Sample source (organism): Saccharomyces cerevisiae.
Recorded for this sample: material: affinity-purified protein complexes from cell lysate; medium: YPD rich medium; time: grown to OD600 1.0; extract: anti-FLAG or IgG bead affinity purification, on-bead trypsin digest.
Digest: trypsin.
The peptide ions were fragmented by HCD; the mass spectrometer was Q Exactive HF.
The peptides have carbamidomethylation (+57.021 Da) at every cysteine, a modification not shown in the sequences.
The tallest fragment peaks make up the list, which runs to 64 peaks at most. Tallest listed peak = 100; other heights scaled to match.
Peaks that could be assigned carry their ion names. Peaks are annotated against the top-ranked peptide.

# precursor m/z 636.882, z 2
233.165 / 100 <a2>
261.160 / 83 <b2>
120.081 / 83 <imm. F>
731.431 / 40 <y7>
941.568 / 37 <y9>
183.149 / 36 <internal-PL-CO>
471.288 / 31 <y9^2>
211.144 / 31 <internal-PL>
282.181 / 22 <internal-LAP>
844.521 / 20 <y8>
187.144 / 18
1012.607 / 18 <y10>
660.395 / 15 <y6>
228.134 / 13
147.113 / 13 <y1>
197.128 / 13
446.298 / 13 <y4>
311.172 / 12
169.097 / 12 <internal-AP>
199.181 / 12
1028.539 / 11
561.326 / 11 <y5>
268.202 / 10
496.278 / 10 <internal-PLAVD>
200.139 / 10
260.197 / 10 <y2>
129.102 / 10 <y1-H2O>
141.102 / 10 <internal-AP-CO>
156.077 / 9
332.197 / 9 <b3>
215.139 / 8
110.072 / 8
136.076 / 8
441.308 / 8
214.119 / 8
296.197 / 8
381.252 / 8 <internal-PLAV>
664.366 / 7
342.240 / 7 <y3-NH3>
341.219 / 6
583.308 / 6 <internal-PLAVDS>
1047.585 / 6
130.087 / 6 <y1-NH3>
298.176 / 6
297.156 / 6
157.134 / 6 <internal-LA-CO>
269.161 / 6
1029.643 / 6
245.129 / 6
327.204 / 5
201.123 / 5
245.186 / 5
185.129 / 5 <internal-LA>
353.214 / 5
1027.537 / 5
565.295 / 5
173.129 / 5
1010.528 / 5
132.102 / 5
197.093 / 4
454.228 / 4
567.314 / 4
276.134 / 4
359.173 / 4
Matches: {"FLAPLAVDSVLK": 0.99}
Modified residues: none; Formula: C61H101N13O16; Matched intensity: 71%; Bonds covered: 9 of 11; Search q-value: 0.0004; Neutral mass: 1271.749 Da; Residues whose order the peaks leave open: F1-L2, S9-V10